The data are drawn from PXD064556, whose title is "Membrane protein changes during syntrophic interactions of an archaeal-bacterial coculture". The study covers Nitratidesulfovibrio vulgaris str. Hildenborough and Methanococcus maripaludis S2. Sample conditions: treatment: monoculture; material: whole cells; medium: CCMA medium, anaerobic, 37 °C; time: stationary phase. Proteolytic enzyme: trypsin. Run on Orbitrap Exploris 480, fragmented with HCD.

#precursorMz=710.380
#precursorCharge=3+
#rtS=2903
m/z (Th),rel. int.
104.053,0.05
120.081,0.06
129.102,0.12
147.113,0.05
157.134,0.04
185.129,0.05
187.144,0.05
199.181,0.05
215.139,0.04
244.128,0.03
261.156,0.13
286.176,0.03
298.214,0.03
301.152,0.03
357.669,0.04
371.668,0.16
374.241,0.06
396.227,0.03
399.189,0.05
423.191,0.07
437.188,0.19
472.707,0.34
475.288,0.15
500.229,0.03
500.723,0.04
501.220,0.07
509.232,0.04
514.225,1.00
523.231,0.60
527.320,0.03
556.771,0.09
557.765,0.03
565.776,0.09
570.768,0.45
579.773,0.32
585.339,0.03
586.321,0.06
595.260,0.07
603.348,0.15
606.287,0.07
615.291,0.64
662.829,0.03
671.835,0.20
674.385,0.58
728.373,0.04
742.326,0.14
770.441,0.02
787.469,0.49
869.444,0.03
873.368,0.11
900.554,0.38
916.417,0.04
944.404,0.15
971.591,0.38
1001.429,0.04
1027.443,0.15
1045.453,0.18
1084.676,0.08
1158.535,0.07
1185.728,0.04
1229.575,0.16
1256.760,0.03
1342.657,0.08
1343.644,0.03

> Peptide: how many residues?
The peptide is 19 residues long.

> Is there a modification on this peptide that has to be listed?
No, none to report.

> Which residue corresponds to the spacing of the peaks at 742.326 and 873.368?
With a residue mass of 131.040, methionine (M) matches the gap of 131.042.

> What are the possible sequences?
#1 DRHGEFMATLALIAQTLNK - 99%

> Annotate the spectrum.
147.113 y1 | 261.156 y2 | 374.241 y3 | 475.288 y4 | 603.348 y5 | 674.385 y6 | 787.469 y7 | 900.554 y8 | 971.591 y9 | 1084.676 y10 | 1185.728 y11 | 1256.760 y12 | 595.260 b5 | 742.326 b6 | 371.668 b6++ | 873.368 b7 | 437.188 b7++ | 944.404 b8 | 472.707 b8++ | 1045.453 b9 | 523.231 b9++ | 1158.535 b10 | 579.773 b10++ | 1229.575 b11 | 615.291 b11++ | 1342.657 b12 | 671.835 b12++ | 728.373 b13++ | 129.102 y1-H2O | 244.128 y2-NH3 | 585.339 y5-H2O | 586.321 y5-NH3 | 770.441 y7-NH3 | 1027.443 b9-H2O | 514.225 b9-H2O++ | 570.768 b10-H2O++ | 606.287 b11-H2O++ | 662.829 b12-H2O++ | 869.444 b16-H2O++ | 916.417 a8 | 157.134 internal LA-CO | 185.129 internal LA | 187.144 internal TL-CO | 215.139 internal TL | 286.176 internal ATL | 298.214 internal LAL | 301.152 internal AQT | 104.053 imm M | 120.081 imm F

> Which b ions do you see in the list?
b5, b6, b7, b8, b9, b10, b11, b12 and b13.